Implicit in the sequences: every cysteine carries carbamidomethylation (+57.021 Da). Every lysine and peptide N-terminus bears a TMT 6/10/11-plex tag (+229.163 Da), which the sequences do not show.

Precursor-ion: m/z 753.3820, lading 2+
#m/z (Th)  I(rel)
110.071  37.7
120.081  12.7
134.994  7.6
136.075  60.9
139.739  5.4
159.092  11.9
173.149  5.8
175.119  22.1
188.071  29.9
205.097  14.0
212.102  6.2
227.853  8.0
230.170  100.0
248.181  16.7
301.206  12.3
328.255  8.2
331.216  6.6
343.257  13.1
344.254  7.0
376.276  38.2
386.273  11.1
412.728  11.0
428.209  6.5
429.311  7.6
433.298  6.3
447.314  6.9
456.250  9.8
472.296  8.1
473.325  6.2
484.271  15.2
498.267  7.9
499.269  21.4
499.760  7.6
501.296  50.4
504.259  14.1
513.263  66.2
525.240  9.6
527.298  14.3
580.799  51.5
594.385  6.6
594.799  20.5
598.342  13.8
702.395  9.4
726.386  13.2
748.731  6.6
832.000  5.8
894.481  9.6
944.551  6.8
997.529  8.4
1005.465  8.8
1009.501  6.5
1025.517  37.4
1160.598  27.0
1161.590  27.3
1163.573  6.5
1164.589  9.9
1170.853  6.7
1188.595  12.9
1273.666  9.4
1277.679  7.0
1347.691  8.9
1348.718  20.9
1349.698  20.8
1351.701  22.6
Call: RDPPESNYIW - very strong, 99%
Modified residues: only the fixed ones; Calculated monoisotopic mass: 1504.7513 Da; Bond coverage: 8 of 9; Source protein: Wnt inhibitory factor 1 (WIF1, Q9Y5W5); Protein positions: 370-379; Residues the ladder does not order: P4-E5
Assignments: 136.075 Imm-Y, 159.092 Imm-W, 205.097 y1+, 230.170 intact tag, 386.273 b1+, 412.728 b5++, 456.250 b6++, 484.271 b2-NH3+, 501.296 b2+, 504.259 b7-H2O++, 513.263 b7++, 594.799 b8++, 598.342 b3+, 997.529 a7+, 1005.465 y8+, 1025.517 b7+, 1188.595 b8+

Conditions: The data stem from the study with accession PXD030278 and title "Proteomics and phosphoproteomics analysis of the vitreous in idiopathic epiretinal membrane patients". Species: Homo sapiens. Enzyme: trypsin. Spectra from Orbitrap Exploris 480, fragmentation method HCD.